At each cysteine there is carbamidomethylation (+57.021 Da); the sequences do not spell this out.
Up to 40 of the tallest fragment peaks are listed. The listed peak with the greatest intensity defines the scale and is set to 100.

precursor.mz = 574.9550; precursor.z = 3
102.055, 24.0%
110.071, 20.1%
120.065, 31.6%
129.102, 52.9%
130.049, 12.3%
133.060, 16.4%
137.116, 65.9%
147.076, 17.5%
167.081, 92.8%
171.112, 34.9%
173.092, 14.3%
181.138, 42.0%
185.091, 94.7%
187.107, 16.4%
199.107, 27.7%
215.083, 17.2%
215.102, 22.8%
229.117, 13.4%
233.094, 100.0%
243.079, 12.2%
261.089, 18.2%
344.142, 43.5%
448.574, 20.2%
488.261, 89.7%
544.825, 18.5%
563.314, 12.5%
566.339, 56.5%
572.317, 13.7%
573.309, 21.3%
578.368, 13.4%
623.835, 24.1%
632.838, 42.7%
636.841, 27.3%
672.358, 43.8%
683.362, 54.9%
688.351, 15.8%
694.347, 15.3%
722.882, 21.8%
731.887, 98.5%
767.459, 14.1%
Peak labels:
- 120.065: y1+ +T
- 632.838: y12++
- 683.362: y13++ +T
- 731.887: y14++ +P
- 488.261: y14+++
- 261.089: b2+ +EM
- 173.092: y2-H2O+
- 623.835: y12-H2O++
- 722.882: y14-H2O++
- 243.079: b2-H2O+
- 102.055: a1+
- 233.094: a2+
Proposed sequence: EMPTSGSKEKTKVEAT
Probability correct: 90%
Alternative assignments: none in contention
Modifications: none
Precursor mass error: -4.3 ppm
Backbone bonds with an ion: 4 of 15
Source protein: Bifunctional glutamate/proline--tRNA ligase (EPRS1, P07814)
Species: Homo sapiens

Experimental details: Source organism: Homo sapiens. Sample details: material: cell lysate; method: SILAC, Q Exactive; silac pair: MCF-10A vs MCF-7. Frag. method: HCD.